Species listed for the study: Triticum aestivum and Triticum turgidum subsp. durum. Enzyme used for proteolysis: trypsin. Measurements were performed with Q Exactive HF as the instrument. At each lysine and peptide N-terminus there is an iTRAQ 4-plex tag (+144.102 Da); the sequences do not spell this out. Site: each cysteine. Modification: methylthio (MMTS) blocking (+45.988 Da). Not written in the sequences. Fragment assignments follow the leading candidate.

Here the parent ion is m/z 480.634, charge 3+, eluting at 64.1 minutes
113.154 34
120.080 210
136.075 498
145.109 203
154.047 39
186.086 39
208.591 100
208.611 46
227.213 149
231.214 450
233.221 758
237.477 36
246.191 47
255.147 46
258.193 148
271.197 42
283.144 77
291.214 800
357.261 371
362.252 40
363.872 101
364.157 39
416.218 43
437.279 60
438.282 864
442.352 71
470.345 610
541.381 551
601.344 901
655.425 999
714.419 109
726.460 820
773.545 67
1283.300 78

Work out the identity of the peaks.
120.080 is F immonium; 136.075 is Y immonium; 145.109 is cleaved tag; 186.086 is internal AN; 258.193 is b1; 291.214 is y1; 357.261 is b2; 438.282 is y2; 442.352 is a3; 470.345 is b3; 541.381 is b4; 601.344 is y3; 655.425 is b5; 726.460 is b6

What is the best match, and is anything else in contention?
LVLANALYFK
Match confidence: probable, 95%

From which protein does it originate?
Serpin-Z1A (WZCI, Q41593, Triticum aestivum), residues 172 to 181; number of other genes with the same peptide: 17.